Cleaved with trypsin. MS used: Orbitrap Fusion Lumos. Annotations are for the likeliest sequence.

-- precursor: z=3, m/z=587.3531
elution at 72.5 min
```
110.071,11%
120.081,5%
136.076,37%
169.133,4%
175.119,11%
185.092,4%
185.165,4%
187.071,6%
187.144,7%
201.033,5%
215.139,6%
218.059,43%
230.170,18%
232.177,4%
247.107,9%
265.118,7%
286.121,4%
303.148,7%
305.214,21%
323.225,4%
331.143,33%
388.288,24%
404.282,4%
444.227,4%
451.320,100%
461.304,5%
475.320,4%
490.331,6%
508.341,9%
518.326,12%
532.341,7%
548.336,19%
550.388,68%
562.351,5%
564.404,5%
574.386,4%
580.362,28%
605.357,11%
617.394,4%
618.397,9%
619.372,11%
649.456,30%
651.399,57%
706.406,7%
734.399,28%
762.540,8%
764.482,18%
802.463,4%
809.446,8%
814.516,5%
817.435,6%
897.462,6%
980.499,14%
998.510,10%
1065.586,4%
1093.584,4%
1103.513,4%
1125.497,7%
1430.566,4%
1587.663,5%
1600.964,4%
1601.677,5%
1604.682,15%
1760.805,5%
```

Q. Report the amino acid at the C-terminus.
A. It is lysine (K).

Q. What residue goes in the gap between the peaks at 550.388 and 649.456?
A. The gap amounts to 99.068; the matching residue is valine (V) at residue mass 99.068.

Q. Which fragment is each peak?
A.
ion	m/z
y1 +K(tmtpro)	451.320
y2 +V	550.388
y3 +V	649.456
y4 +L	762.540
b2 +DK(tmtpro)	548.336
b3 +G	605.357
b4 +E	734.399
b5 +Y	897.462
b6 +T	998.510
b6-H2O	980.499
b7-H2O	1093.584
a4	706.406
internal-GE	187.071
internal-TL-CO	187.144
internal-TL	215.139
internal-YT-H2O	247.107
internal-YT	265.118
internal-K(tmtpro)G	490.331
internal-K(tmtpro)GE	619.372
Y immonium	136.076
cleaved tag	305.214

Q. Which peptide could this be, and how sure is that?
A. DK(tmtpro)GEYTLVVK(tmtpro)
Chance of being right: 0.99